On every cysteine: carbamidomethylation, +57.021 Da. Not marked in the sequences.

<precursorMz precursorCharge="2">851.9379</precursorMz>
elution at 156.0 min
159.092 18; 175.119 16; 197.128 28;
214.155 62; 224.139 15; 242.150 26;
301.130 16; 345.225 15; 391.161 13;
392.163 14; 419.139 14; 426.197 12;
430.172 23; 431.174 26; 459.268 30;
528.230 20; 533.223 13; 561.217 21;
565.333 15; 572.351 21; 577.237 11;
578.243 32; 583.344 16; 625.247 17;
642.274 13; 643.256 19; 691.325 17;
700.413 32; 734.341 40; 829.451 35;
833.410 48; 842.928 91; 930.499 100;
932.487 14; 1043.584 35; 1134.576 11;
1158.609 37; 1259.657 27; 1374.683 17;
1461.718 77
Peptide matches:
1. QLSDTDITEQINGLR	99%
Chemical formula: C70H119N21O28 | Calculated monoisotopic mass: 1701.8533 Da | Precursor error: +4.6 ppm | Bonds covered: 12 of 14 | Precursor neutral mass: 1701.861 Da
Peak labels:
y8 930.499
precursor-H2O(2+) 842.928
y13 1461.718
a2 214.155
y10 1158.609
y9 1043.584
y7 829.451
y6 700.413
y4 459.268
y11 1259.657
b2 242.150
y5 572.351
b5-NH3 528.230
b6-NH3 643.256
y12 1374.683
y1 175.119
y3 345.225
b2-H2O 224.139
SDTD internal 419.139
b6-H2O 642.274
b4-H2O 426.197

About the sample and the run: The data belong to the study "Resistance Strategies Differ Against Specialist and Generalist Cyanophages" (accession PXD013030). Recorded for this sample: organism: Synechococcus; treatment: cyanophage infection. The sample was digested using trypsin. Fragmentation by HCD; spectra measured on Q Exactive.